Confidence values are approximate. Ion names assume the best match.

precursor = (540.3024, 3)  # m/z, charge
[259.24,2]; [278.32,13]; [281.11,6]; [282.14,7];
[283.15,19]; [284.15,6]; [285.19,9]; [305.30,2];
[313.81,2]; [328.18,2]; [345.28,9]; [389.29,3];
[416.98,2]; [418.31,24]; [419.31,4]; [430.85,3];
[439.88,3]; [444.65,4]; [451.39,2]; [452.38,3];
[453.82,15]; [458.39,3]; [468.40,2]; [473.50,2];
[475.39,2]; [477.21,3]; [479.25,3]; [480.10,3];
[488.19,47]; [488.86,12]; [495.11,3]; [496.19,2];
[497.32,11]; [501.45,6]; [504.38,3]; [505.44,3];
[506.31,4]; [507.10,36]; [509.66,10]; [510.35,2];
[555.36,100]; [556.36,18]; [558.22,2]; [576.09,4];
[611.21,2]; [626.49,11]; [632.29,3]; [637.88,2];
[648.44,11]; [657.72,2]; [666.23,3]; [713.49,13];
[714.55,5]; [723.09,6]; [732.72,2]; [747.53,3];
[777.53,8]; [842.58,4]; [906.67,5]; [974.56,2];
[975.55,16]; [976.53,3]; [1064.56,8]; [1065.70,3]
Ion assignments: 345.28 -> y3 +GIR, 458.39 -> y4 +I, 555.36 -> y5 +P, 278.32 -> y5^2, 626.49 -> y6 +A, 313.81 -> y6^2, 713.49 -> y7 +S, 842.58 -> y8 +E, 418.31 -> b1 +[+304.2054]-L, 648.44 -> b3 +TE, 777.53 -> b4 +E, 453.82 -> b5^2 +E, 497.32 -> b6^2 +S, 1064.56 -> b7 +A, 637.88 -> b9^2 +PI, 723.09 -> b11^2 +GI, 501.45 -> b2-H2O, 975.55 -> b6-H2O, 488.19 -> b6-H2O^2, 419.31 -> b1 isotope, 556.36 -> y5 isotope, 714.55 -> y7 isotope, 976.53 -> b6-H2O isotope, 1065.70 -> b7 isotope
Sequence: [+304.2054]-LTEEESAPIGIR
Estimated probability: 0.99
Modifications: an iTRAQ 8-plex tag on the N-terminus; Molecular formula: C63[13C]7H119N18[15N]O24; Monoisotopic mass: 1617.8881 Da; Mass error: -1.7 ppm; Cleavages seen: 9 of 11; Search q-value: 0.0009; Source protein: Immunoglobulin superfamily member 3 (Igsf3, A0A8I6AJX2); Position in protein: 1112-1123; Neutral mass: 1617.885 Da; Order not fixed by the main ion series: T2-E3, G10-I11

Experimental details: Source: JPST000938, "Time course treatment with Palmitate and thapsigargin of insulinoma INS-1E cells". The sample derives from Rattus rattus. The sample: material: INS-1E insulinoma cells; strain: INS-1E. Cleaved with trypsin. Note that the data were acquired on LTQ Orbitrap Velos with CID fragmentation. Expect fragment mass errors of up to 0.5 m/z.